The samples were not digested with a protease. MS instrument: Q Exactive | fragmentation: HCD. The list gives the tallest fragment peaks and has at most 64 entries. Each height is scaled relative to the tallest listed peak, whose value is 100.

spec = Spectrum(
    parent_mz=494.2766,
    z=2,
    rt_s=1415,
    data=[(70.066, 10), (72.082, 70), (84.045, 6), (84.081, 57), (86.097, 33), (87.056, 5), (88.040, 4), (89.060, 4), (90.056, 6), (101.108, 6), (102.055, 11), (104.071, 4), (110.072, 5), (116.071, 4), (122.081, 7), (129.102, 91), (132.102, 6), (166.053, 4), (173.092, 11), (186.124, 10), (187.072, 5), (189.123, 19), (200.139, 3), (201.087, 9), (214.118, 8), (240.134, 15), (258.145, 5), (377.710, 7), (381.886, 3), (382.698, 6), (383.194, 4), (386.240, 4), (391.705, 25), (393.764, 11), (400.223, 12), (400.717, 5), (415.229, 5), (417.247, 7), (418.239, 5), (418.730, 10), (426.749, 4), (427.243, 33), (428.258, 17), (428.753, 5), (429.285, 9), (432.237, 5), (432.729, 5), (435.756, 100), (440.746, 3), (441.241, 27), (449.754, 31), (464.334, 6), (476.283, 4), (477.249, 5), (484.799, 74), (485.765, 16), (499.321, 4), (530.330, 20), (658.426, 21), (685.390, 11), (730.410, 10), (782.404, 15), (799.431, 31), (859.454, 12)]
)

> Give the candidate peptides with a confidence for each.
KEKLGENVA, probability 0.99

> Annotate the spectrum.
y1 at 90.056, y2 at 189.123, y7 at 730.410, y8 at 859.454, b2 at 258.145, b3 at 386.240, b4 at 499.321, b6 at 685.390, b7 at 799.431, b7++ at 400.223, b8++ at 449.754, b2-H2O at 240.134, b7-NH3 at 782.404, b7-NH3++ at 391.705, b8-H2O++ at 440.746, b8-NH3++ at 441.241, a1 at 101.108, prec-NH3++ at 485.765, imm V at 72.082, imm E-H2O at 84.045, imm K-NH3 at 84.081, imm L/I at 86.097, imm N at 87.056, imm E at 102.055